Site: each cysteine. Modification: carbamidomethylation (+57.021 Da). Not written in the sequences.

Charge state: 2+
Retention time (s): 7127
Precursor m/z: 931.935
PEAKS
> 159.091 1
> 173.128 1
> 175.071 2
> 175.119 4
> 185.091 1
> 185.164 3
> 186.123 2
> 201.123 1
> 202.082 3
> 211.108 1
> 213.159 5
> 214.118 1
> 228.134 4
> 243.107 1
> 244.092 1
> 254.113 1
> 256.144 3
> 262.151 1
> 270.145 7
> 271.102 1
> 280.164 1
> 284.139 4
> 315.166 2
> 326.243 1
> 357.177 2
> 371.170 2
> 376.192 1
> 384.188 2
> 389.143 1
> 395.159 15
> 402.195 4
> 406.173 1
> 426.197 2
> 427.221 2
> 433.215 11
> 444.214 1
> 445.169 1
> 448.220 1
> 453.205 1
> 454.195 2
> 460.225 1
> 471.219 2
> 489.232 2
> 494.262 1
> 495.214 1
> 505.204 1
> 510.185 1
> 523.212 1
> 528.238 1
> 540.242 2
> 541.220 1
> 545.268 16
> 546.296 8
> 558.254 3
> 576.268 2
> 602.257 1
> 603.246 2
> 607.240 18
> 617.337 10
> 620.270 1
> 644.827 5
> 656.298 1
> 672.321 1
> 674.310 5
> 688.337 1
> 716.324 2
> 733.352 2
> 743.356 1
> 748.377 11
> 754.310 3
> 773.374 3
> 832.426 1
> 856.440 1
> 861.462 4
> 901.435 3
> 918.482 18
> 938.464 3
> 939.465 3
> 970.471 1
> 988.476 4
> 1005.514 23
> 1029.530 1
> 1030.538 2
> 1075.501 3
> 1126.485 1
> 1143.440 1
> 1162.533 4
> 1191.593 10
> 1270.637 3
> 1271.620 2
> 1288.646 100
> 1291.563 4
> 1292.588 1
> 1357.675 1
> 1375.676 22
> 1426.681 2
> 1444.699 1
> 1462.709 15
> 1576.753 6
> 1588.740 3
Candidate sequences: unassigned

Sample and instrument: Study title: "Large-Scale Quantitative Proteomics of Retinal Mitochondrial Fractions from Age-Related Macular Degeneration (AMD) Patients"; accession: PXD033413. The sample comes from Homo sapiens. Experimental condition: material: retinal pigment epithelium, organelle-enriched fraction; clinical group: early AMD (Minnesota Grading System stage 2). Cleaved with trypsin. The spectra were recorded on Orbitrap Fusion Lumos.